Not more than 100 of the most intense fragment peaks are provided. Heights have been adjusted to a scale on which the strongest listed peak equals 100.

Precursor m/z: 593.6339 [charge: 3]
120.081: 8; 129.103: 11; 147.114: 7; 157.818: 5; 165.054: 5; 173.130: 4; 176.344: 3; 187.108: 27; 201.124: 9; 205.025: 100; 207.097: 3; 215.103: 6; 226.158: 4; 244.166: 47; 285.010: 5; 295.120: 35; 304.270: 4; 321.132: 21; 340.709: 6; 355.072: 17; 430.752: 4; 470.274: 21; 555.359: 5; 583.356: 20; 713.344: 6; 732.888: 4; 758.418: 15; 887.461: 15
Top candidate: DVVRIPPTM(ox)FTM(ox)DPK
Confidence: high
Alternative assignments: none
Modified residues: oxidation on M9 and oxidation on M12
Formula: C78H127N19O24S2
Calculated mass: 1777.8743 Da
Error: +3.1 ppm
Share of listed intensity explained: 40%
Cleavages seen: 6 of 14
Source protein: DNA-directed RNA polymerase subunit Rpo7 (rpo7, Q8U439)
Precursor neutral mass: 1777.880 Da
Fragment matches: y1 +K = 147.11, y2 +P = 244.17, b2 +DV = 215.10, b4 +VR = 470.27, b5 +I = 583.36, b6^2 +P = 340.71, y1-H2O = 129.10, y2-H2O = 226.16, b8-H2O^2 = 430.75, a2 = 187.11, a5 = 555.36, imm(F) = 120.08

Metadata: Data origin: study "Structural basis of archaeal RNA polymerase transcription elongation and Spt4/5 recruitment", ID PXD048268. The sample comes from Pyrococcus furiosus. Recorded for this sample: material: His-tag affinity eluate from cell lysate; genotype: His-tagged rpoD (RNA polymerase subunit D); treatment: pulldown bait: His-tagged RNA polymerase; time: 12 hours growth; medium: half-strength SME with yeast extract, peptone, pyruvate; setting: 95 °C, anaerobic. Digestion enzyme: trypsin. Instrument for these spectra: Q Exactive HF.